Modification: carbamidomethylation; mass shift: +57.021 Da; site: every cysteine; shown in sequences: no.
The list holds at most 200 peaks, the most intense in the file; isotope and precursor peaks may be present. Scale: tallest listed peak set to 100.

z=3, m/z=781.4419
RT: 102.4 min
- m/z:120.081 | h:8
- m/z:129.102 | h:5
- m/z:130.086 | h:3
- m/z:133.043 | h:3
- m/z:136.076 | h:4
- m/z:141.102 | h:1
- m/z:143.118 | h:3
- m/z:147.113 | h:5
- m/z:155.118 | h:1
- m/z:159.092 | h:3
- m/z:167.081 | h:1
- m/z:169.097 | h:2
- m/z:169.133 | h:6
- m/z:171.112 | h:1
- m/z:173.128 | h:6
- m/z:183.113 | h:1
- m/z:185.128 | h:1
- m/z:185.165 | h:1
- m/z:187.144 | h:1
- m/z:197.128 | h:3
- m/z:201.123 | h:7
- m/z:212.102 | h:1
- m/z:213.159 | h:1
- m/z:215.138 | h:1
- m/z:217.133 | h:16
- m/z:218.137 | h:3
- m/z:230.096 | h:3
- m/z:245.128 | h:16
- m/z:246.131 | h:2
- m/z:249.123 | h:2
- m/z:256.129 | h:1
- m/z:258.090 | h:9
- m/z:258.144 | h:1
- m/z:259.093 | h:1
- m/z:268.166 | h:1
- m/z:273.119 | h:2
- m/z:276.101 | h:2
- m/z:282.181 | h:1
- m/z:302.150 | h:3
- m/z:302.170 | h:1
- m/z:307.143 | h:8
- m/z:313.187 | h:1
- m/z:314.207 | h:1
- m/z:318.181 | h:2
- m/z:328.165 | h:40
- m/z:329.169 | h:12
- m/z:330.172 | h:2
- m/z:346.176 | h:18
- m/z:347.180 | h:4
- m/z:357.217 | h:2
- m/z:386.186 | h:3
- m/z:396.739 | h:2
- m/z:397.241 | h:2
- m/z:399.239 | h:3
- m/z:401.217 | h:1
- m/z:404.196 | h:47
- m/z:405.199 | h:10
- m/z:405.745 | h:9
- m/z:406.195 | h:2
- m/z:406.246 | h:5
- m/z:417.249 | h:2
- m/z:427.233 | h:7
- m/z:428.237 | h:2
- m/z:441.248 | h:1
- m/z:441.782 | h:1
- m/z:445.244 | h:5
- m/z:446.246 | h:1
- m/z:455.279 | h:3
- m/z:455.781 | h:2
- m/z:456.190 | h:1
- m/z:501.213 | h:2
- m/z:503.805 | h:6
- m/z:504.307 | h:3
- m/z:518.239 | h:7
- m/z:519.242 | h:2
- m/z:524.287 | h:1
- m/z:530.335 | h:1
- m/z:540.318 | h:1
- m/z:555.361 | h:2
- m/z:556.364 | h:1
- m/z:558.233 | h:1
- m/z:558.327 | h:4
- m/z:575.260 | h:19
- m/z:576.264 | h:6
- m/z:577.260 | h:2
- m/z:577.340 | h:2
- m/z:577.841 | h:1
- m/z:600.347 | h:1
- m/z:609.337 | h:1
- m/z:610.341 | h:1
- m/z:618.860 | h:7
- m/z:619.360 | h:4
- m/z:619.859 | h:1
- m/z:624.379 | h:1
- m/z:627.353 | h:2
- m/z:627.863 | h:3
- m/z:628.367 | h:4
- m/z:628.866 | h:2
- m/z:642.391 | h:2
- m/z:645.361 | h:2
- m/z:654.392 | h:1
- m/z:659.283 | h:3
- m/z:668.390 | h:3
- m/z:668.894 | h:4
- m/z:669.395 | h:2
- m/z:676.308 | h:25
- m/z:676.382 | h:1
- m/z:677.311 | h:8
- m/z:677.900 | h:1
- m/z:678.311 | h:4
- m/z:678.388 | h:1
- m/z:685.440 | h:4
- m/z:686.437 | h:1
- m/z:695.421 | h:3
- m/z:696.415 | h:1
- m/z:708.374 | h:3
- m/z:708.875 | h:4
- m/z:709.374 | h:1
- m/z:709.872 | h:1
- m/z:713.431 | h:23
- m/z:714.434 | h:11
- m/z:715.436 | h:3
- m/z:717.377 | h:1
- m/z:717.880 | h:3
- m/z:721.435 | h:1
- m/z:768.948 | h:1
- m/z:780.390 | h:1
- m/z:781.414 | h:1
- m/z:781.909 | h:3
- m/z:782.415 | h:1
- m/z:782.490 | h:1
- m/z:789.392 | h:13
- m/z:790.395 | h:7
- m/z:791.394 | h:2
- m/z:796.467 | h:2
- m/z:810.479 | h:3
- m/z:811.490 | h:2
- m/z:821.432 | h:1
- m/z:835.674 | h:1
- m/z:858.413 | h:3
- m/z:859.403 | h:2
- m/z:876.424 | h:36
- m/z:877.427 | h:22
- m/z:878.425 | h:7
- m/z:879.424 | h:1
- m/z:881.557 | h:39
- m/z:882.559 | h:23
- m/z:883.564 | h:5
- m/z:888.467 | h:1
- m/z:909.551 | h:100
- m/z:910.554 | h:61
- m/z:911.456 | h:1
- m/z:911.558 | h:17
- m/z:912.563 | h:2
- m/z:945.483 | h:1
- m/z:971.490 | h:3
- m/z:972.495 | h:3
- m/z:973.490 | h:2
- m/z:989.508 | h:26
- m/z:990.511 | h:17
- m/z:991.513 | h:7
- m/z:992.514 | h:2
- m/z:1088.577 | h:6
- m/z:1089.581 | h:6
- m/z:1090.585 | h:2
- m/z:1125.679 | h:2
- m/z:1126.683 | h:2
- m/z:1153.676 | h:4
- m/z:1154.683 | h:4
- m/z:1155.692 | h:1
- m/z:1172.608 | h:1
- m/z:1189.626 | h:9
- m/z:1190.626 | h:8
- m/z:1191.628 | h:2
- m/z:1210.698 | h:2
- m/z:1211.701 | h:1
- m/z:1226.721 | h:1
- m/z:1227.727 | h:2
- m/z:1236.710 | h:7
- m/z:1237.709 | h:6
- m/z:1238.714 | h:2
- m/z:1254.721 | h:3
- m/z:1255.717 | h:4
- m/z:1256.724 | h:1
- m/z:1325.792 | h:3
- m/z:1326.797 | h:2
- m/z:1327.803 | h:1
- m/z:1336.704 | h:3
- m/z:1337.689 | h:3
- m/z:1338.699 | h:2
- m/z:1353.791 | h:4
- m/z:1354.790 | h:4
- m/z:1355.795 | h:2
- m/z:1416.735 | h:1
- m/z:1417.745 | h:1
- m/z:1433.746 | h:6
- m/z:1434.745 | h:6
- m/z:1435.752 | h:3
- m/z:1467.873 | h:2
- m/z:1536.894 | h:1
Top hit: LTRLASAPVPFTVLSLTGNPCK
Match probability: 0.90
Mass error: +9.0 ppm
Intensity explained: 91%
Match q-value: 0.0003
Measured neutral mass: 2341.304 Da
Specificity: one end was not made by the enzyme
Stretches of unproven order: L1-T2, R3-A5
Annotation: 909.55 b9, 910.55 b9 iso1, 404.20 y3, 328.17 int PFT-H2O, 881.56 a9, 876.42 y8, 989.51 y9, 676.31 y6, 882.56 a9 iso1, 713.43 b7, 877.43 y8 iso1, 575.26 y5, 346.18 int PFT, 911.56 b9 iso2, 990.51 y9 iso1, 217.13 int PF-CO, 245.13 int PF, 789.39 y7, 329.17 int PFT-H2O iso1, 714.43 b7 iso1, 405.20 y3 iso1, 258.09 int PC, 1189.63 y11, 405.75 b8++, 677.31 y6 iso1, 307.14 y2, 120.08 Imm-F, 1190.63 y11 iso1, 790.40 y7 iso1, 991.51 y9 iso2, 618.86 b12-H2O++, 1236.71 b12-H2O, 518.24 y4, 878.43 y8 iso2, 201.12 int TV, 1088.58 y10, 576.26 y5 iso1, 1433.75 y13, 1237.71 b12-H2O iso1, 1089.58 y10 iso1, 173.13 int TV-CO, 503.81 b10++, 1434.75 y13 iso1, 883.56 a9 iso2, 129.10 y1-H2O, 406.25 b8++ iso1, 445.24 int VPFT, 147.11 y1, 1354.79 b13 iso1, 1154.68 b11 iso1, 685.44 a7, 678.31 y6 iso2, 619.36 b12-H2O++ iso1, 708.88 y13-H2O++ iso1, 1353.79 b13, 1153.68 b11, 1255.72 b12 iso1, 347.18 int PFT iso1, 558.33 int PFTVL, 628.37 b12++ iso1, 668.89 b13-H2O++ iso1, 504.31 b10++ iso1, 197.13 b2-H2O, 1254.72 b12, 708.37 y13-H2O++, 130.09 y1-NH3, 1325.79 a13, 810.48 b8, 230.10 int PC-CO, 668.39 b13-H2O++, 858.41 y8-H2O, 1336.70 y12, 695.42 b7-H2O, 627.86 b12++, 971.49 y9-H2O, 715.44 b7 iso2, 133.04 Imm-C(cam), 659.28 y6-NH3, 386.19 y3-H2O, 218.14 int PF-CO iso1, 1435.75 y13 iso2, 455.28 b9++, 1326.80 a13 iso1, 501.21 y4-NH3, 555.36 b5, 642.39 b6, 791.39 y7 iso2, 1238.71 b12-H2O iso2, 246.13 int PF iso1, 992.51 y9 iso3, 169.10 int AP, 1125.68 a11, 859.40 y8-NH3, 1126.68 a11 iso1, 645.36 int PFTVLS, 396.74 b8-H2O++, 1191.63 y11 iso2, 519.24 y4 iso1, 1090.59 y10 iso2, 1355.80 b13 iso2, 273.12 int TGN, 669.40 b13-H2O++ iso2, 577.34 b11++, 249.12 int FT, 357.22 b7++, 397.24 b8-H2O++ iso1, 811.49 b8 iso1, 1227.73 a12 iso1, 455.78 b9++ iso1, 912.56 b9 iso3, 628.87 b12++ iso2, 330.17 int PFT-H2O iso2, 212.10 int NP, 213.16 int VL, 558.23 y5-NH3, 446.25 int VPFT iso1, 782.49 a8, 879.42 y8 iso3, 313.19 b6-NH3++, 686.44 a7 iso1, 577.84 b11++ iso1, 185.17 int VL-CO, 187.14 a2, 141.10 int AP-CO, 1155.69 b11 iso2, 185.13 int LA, 215.14 b2, 259.09 int PC iso1, 556.36 b5 iso1, 619.86 b12-H2O++ iso2, 717.38 y13++, 709.37 y13-H2O++ iso2, 624.38 b6-H2O, 1256.72 b12 iso2, 1226.72 a12, 1172.61 y11-NH3, 302.17 int SLT, 268.17 int APV, 183.11 int TV-H2O, 314.21 int TVL, 768.95 b15-NH3++, 256.13 int SAP, 709.87 y13-H2O++ iso3, 441.25 int PVPF, 1327.80 a13 iso2

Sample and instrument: enzyme=trypsin. Fragment spectra were generated by HCD and measured on Orbitrap Exploris 480.